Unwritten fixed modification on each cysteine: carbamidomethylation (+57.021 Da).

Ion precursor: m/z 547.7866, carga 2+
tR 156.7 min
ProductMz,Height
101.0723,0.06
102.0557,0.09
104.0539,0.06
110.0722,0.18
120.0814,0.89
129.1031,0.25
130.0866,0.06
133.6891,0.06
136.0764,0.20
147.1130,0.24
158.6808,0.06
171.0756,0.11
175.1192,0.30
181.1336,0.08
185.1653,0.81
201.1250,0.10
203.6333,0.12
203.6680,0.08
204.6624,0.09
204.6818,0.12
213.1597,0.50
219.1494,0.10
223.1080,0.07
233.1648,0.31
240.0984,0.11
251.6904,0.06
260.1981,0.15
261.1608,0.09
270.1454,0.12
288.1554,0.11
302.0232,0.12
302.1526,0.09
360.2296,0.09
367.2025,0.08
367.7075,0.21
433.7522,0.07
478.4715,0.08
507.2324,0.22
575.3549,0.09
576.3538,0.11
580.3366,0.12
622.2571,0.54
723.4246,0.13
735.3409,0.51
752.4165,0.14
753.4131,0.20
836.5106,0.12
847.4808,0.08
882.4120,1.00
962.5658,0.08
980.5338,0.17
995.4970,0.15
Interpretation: VLFIDNW(diox)R
How sure: fairly confident, 90%
Mods: dioxidation on W7 | Precursor error: +2.7 ppm | Share of listed intensity explained: 54% | Bond coverage: 6 of 7 | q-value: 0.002 | Protein: Trimethyllysine dioxygenase, mitochondrial (TMLHE, Q9NVH6) | Location: 379-386 | Species: Homo sapiens | Order not fixed by the main ion series: N6-W7
Interpreted peaks:
imm F 120.0814
y1 175.1192
a2 185.1653
b2 213.1597
LF-28 internal 233.1648
LF internal 261.1608
b3 360.2296
y3 507.2324
y4 622.2571
y5 735.3409
y6 882.4120
y7 995.4970

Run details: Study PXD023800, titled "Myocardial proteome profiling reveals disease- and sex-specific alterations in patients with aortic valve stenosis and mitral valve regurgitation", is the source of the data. Source species: Homo sapiens. Recorded for this sample: run type: pooled QC; method: Q Exactive HF-X, label-free data-dependent acquisition, unfractionated. The proteins had been digested by trypsin. Method used for fragmentation: HCD.